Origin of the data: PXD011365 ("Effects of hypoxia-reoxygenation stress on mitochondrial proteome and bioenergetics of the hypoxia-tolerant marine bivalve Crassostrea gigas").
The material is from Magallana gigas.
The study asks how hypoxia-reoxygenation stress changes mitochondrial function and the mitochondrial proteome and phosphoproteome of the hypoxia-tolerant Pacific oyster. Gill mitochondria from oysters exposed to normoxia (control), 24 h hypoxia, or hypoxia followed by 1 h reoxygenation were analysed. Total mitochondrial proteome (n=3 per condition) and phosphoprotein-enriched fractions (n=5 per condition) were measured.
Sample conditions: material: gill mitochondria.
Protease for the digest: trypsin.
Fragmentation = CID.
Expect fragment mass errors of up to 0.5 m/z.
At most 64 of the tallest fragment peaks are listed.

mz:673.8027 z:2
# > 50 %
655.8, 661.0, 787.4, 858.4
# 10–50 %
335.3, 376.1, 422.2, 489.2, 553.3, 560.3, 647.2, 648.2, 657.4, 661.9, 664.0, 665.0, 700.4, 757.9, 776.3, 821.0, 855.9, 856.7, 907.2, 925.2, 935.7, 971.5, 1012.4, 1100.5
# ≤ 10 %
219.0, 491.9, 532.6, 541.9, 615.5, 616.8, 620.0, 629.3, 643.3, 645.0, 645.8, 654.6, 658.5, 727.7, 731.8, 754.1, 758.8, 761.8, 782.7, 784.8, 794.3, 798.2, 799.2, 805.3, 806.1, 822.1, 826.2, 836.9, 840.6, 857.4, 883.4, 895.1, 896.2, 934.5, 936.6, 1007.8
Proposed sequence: DMELASFMSTSK (0.99)
Mods: none | Elemental formula: C56H91N13O21S2 | Error: +1.1 ppm | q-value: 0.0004
Peaks accounted for:
335.3 y3
422.2 y4
553.3 y5
700.4 y6
787.4 y7
858.4 y8
971.5 y9
1100.5 y10
376.1 b3
489.2 b4
560.3 b5
647.2 b6
794.3 b7
1012.4 b9
840.6 y8-H2O
629.3 b6-H2O
776.3 b7-H2O
219.0 a2
665.0 prec-H2O^2